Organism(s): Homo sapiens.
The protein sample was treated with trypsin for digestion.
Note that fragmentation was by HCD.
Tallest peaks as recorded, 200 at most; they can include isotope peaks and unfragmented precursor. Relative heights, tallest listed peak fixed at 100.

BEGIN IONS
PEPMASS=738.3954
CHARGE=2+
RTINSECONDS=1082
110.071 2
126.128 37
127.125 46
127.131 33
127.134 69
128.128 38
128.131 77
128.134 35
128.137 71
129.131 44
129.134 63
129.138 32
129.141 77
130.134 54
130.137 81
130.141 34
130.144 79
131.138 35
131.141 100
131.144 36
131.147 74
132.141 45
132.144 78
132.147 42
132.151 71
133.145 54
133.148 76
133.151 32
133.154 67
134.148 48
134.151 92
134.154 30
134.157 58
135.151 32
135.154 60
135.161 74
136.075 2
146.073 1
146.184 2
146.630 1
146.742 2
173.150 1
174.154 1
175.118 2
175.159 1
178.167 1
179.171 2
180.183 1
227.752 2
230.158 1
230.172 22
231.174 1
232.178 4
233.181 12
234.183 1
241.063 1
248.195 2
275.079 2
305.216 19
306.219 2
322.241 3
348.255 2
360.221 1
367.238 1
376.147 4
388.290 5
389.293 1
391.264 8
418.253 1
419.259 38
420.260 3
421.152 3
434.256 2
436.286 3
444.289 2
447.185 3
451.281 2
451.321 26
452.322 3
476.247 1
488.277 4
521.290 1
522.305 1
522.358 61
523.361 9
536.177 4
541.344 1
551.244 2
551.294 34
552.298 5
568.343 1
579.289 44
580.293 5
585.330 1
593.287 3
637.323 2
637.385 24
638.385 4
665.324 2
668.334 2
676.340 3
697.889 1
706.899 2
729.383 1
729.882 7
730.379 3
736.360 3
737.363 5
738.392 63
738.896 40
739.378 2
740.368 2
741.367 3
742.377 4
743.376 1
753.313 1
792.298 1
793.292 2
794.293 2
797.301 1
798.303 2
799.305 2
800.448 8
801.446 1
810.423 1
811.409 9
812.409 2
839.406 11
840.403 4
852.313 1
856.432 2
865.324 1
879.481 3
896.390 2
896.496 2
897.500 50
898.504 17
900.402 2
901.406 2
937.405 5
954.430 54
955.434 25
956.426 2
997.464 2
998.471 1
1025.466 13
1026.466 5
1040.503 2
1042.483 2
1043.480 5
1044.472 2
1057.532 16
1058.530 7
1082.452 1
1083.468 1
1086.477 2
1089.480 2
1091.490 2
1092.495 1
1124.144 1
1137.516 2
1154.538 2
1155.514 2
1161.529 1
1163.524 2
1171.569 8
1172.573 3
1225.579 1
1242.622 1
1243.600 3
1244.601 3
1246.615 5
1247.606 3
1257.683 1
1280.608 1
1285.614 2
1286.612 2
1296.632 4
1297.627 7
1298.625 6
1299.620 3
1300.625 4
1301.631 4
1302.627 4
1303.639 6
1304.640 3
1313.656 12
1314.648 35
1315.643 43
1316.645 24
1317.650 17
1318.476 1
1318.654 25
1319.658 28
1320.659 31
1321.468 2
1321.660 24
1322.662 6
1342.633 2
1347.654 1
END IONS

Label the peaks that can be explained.
* 451.32 = y1 +K(tmtpro)
* 522.36 = y2 +A
* 637.39 = y3 +D
* 800.45 = y4 +Y
* 897.50 = y5 +P
* 1057.53 = y6 +C(cam)
* 419.26 = b1 +(tmtpro)-N
* 579.29 = b2 +C(cam)
* 676.34 = b3 +P
* 839.41 = b4 +Y
* 954.43 = b5 +D
* 1025.47 = b6 +A
* 1040.50 = y6-NH3
* 937.41 = b5-NH3
* 391.26 = a1
* 551.29 = a2
* 811.41 = a4
* 729.38 = precursor-H2O 2+
* 729.88 = precursor-NH3 2+
* 738.39 = precursor 2+
* 421.15 = internal-C(cam)PY
* 447.19 = internal-PYDA
* 136.08 = Imm-Y
* 305.22 = intact tag
* 126.13 = tag reporter
* 127.13 = tag reporter
* 127.13 = tag reporter
* 127.13 = tag reporter
* 128.13 = tag reporter
* 128.13 = tag reporter
* 128.13 = tag reporter
* 128.14 = tag reporter
* 129.13 = tag reporter
* 129.13 = tag reporter
* 129.14 = tag reporter
* 129.14 = tag reporter
* 130.13 = tag reporter
* 130.14 = tag reporter
* 130.14 = tag reporter
* 130.14 = tag reporter
* 131.14 = tag reporter
* 131.14 = tag reporter
* 131.14 = tag reporter
* 131.15 = tag reporter
* 132.14 = tag reporter
* 132.14 = tag reporter
* 132.15 = tag reporter
* 132.15 = tag reporter
* 133.15 = tag reporter
* 133.15 = tag reporter
* 133.15 = tag reporter
* 133.15 = tag reporter
* 134.15 = tag reporter
* 134.15 = tag reporter
* 134.15 = tag reporter
* 134.16 = tag reporter
* 135.15 = tag reporter
* 135.15 = tag reporter
* 135.16 = tag reporter
* 306.22 = intact tag 13C
* 420.26 = b1 13C
* 452.32 = y1 13C
* 523.36 = y2 13C
* 552.30 = a2 13C
* 580.29 = b2 13C
* 638.39 = y3 13C
* 730.38 = precursor-NH3 2+ 13C
* 738.90 = precursor 2+ 13C
* 801.45 = y4 13C
* 812.41 = a4 13C
* 840.40 = b4 13C
* 898.50 = y5 13C
* 955.43 = b5 13C
* 1026.47 = b6 13C
* 1058.53 = y6 13C

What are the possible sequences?
- (tmtpro)-NC(cam)PYDAK(tmtpro): secure